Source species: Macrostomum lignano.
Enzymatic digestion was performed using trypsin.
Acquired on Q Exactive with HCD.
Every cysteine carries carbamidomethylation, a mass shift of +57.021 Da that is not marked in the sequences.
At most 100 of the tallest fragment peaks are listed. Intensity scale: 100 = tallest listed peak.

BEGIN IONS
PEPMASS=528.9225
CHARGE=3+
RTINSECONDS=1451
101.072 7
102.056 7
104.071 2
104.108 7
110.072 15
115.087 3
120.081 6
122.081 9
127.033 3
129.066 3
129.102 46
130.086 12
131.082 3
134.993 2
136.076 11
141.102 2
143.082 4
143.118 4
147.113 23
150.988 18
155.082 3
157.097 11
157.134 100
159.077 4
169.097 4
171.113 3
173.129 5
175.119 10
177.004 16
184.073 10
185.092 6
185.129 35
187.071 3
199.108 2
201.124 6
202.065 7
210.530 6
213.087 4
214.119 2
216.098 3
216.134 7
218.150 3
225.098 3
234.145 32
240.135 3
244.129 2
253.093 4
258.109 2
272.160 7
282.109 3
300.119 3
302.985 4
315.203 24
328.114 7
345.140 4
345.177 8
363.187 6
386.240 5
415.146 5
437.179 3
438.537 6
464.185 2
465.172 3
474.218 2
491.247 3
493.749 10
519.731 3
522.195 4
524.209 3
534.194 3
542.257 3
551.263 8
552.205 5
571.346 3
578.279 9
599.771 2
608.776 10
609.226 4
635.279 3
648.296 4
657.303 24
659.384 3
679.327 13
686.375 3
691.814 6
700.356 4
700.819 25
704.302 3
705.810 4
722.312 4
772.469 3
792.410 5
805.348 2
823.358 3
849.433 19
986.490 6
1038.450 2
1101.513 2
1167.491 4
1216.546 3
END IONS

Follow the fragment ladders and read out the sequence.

Since the precursor at m/z 528.9225 has charge 3+, its neutral mass is 1583.746 Da.

The y-ion series, read from the C-terminus, with a start of 19.018 (water plus a proton):
y1 147.113: +128.095 = K
y2 234.145: +87.032 = S
y3 363.187: +129.042 = E
y4 491.247: +128.060 = Q
y5 578.279: +87.032 = S
y6 679.327: +101.048 = T
y7 792.410: +113.083 = L/I
y8 849.433: +57.023 = G
y9 986.490: +137.057 = H
y10 1101.513: +115.023 = D
y11 1216.546: +115.033 = D
Between the last y ion and the whole peptide (MH+): 368.21 = a gap, left open

The b series goes from the N-terminus, and its starting value is a proton (1.007):
b2 185.129: +184.122 = tentatively A + L/I, order unknown
b3 272.160: +87.031 = S

From b 272.160, y 1216.546 and the neutral mass: 97.05 = P

Result: (184.122 Da)SPDDHGLTSQESK, incomplete where a mass is shown. L = Leu or Ile.

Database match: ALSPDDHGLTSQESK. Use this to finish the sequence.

184.122 Da is AL, whose residues add up to 184.121.
Peptide mass: 1583.743 Da (calculated).

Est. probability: 99%
Assignments: 147.113 -> y1, 234.145 -> y2, 363.187 -> y3, 491.247 -> y4, 578.279 -> y5, 679.327 -> y6, 792.410 -> y7, 849.433 -> y8, 986.490 -> y9, 493.749 -> y9^2+, 1101.513 -> y10, 551.263 -> y10^2+, 1216.546 -> y11, 608.776 -> y11^2+, 657.303 -> y12^2+, 438.537 -> y12^3+, 700.819 -> y13^2+, 185.129 -> b2, 272.160 -> b3, 129.102 -> y1-H2O, 130.086 -> y1-NH3, 216.134 -> y2-H2O, 345.177 -> y3-H2O, 474.218 -> y4-NH3, 542.257 -> y10-H2O^2+, 599.771 -> y11-H2O^2+, 648.296 -> y12-H2O^2+, 691.814 -> y13-H2O^2+, 157.134 -> a2, 143.118 -> internal GL-CO, 157.097 -> internal SP-CO, 171.113 -> internal GL, 173.129 -> internal LS-CO, 185.092 -> internal SP, 201.124 -> internal LS, 213.087 -> internal PD, 216.098 -> internal SQ, 225.098 -> internal DH-CO, 253.093 -> internal DH, 258.109 -> internal QE, 282.109 -> internal SPD-H2O, 300.119 -> internal SPD, 328.114 -> internal PDD, 345.140 -> internal SQE, 415.146 -> internal SPDD, 465.172 -> internal PDDH, 522.195 -> internal PDDHG, 635.279 -> internal PDDHGL, 101.072 -> immonium Q, 102.056 -> immonium E, 110.072 -> immonium H